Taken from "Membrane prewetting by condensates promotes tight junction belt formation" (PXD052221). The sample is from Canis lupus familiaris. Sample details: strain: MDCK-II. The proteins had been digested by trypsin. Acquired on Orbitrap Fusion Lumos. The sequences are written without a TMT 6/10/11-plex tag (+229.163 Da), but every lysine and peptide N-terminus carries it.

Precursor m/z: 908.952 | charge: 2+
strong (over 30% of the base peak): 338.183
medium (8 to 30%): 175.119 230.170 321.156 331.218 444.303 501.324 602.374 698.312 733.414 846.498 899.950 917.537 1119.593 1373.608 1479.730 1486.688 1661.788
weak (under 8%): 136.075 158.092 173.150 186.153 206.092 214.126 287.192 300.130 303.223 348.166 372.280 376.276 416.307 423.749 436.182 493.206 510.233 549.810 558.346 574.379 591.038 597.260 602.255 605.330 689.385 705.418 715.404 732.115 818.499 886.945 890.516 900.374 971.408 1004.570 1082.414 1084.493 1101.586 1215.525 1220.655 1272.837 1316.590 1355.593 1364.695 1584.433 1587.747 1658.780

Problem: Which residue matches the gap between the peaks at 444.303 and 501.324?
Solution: The gap is 57.021, which matches glycine (G), residue mass 57.021.

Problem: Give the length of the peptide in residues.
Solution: 15 residues.

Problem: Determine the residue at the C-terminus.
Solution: Arginine, R.

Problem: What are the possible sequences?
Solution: TLGTMIASDTSGDYR
Reliability: 0.99

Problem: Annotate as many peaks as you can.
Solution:
- imm Y, 136.075
- y1-NH3, 158.092
- y1, 175.119
- cleaved tag, 230.170
- a1, 303.223
- y2-NH3, 321.156
- b1, 331.218
- y2, 338.183
- a2, 416.307
- y3-NH3, 436.182
- b2, 444.303
- y4-NH3, 493.206
- b3, 501.324
- y4, 510.233
- a4, 574.379
- y5, 597.260
- b4, 602.374
- y6, 698.312
- a5, 705.418
- b5-H2O, 715.404
- b5, 733.414
- a6, 818.499
- b6, 846.498
- precursor-H2O^2, 899.950
- y8, 900.374
- b7, 917.537
- y9, 971.408
- b8, 1004.570
- y10, 1084.493
- b9-H2O, 1101.586
- b9, 1119.593
- y11, 1215.525
- b10, 1220.655
- y12, 1316.590
- y13-H2O, 1355.593
- b12, 1364.695
- y13, 1373.608
- b13, 1479.730
- y14, 1486.688

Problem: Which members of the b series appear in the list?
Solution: b1, b2, b3, b4, b5, b6, b7, b8, b9, b10, b12 and b13.

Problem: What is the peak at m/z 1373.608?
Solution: The signal at m/z 1373.608 corresponds to y13, namely the last 13 residues (GTMIASDTSGDYR), charge 1+.